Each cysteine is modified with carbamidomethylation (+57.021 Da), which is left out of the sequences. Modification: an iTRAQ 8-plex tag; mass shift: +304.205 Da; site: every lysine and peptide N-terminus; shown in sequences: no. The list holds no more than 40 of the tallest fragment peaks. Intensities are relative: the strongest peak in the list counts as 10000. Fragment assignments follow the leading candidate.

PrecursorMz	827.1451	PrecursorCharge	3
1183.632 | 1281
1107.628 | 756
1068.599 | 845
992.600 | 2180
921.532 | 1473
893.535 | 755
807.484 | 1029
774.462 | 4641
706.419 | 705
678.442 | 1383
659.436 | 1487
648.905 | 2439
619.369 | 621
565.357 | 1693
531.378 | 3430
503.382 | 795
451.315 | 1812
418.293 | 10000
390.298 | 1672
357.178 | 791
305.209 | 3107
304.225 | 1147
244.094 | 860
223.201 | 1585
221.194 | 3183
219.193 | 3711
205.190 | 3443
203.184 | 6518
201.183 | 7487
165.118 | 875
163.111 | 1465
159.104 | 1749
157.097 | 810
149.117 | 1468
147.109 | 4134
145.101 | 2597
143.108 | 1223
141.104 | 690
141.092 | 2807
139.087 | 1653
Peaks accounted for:
451.315  y1
565.357  y2
678.442  y3
807.484  y4
648.905  y6²⁺
706.419  y7²⁺
418.293  b1
531.378  b2
659.436  b3
774.462  b4
921.532  b5
1068.599  b6
1183.632  b7
390.298  a1
503.382  a2
893.535  a5
357.178  int. LQD
619.369  int. GKE
305.209  cleaved tag
Candidate peptides:
1) LLQDFFN[Deamidated]GKELNK: 99%
Modified residues: deamidation on N7
Formula: C93[13C]21H183N26[15N]3O31
Cleavages seen: 11 of 12
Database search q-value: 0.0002
Precursor neutral mass: 2478.413 Da
Order taken from the database: G8-K9

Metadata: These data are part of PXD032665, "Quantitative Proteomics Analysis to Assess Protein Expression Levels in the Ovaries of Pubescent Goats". Taxonomy: Capra hircus. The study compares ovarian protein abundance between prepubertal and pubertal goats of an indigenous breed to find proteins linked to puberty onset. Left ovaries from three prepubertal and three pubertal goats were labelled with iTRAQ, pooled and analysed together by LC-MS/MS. The peptides result from digestion with trypsin. What were the spectra measured on? Q Exactive HF.